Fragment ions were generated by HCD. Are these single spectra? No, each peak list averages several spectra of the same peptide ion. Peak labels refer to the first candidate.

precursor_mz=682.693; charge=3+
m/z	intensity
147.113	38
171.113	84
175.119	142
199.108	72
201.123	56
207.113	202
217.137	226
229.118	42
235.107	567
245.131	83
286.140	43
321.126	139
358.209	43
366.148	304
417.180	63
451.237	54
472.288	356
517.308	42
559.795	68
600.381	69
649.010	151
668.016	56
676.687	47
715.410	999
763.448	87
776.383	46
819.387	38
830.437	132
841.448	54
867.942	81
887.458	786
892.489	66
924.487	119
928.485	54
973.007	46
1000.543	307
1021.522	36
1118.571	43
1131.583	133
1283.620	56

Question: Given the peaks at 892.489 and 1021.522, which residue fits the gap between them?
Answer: The observed gap, 129.033, agrees with the residue mass of glutamate (E), 129.043.

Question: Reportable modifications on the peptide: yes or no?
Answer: The answer is no.

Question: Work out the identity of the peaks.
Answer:
a2 171.113
y1 175.119
b2 199.108
y3-NH3 358.209
y4 472.288
y9^2 559.795
y5 600.381
y16^3 649.010
parent-H2O^3 676.687
y6 763.448
y14^2 867.942
y7 892.489
y15^2 924.487
b8 928.485
y16^2 973.007
y8 1021.522
y9 1118.571
b11 1283.620

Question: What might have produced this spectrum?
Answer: TPLFRPDTPEEYKPTVR
Certainty: very high, 99%